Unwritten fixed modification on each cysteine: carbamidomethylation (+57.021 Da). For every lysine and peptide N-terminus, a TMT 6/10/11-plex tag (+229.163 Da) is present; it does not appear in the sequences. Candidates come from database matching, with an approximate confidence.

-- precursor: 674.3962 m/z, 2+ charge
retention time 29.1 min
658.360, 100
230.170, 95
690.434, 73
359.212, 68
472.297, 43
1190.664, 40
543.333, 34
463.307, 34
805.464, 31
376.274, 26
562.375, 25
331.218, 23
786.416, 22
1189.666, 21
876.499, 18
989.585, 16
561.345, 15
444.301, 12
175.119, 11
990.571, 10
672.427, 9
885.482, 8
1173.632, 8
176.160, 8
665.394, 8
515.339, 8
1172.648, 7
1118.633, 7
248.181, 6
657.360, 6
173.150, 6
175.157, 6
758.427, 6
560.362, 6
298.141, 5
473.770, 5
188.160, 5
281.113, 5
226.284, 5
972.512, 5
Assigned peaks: 376.274 y1 | 463.307 y2 | 562.375 y3 | 690.434 y4 | 805.464 y5 | 876.499 y6 | 989.585 y7 | 359.212 b1 | 472.297 b2 | 543.333 b3 | 658.360 b4 | 786.416 b5 | 885.482 b6 | 972.512 b7 | 672.427 y4-H2O | 331.218 a1 | 444.301 a2 | 515.339 a3 | 758.427 a5 | 665.394 precursor-H2O++ | 230.170 tag ion
Ranked matches:
* ELAN[+0.9840]QVSK (confidence 0.99)
Mods: deamidation on N4 | Mass error: -2.4 ppm | Share of listed intensity explained: 79% | Protein: Nucleolar RNA helicase 2 (DDX21, Q9NR30) | Protein's organism: Homo sapiens | Precursor neutral mass: 1346.778 Da | Residues the ladder does not order: none

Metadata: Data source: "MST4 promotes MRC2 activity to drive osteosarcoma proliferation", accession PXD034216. Organism of origin: Homo sapiens. Conditions of this sample: strain: SaOS-2; material: osteosarcoma cells; tmt mix: MST4 overexpression and empty vector control, three replicates each. Digestion enzyme: trypsin. The spectra come from Orbitrap Fusion, and fragmentation was by HCD.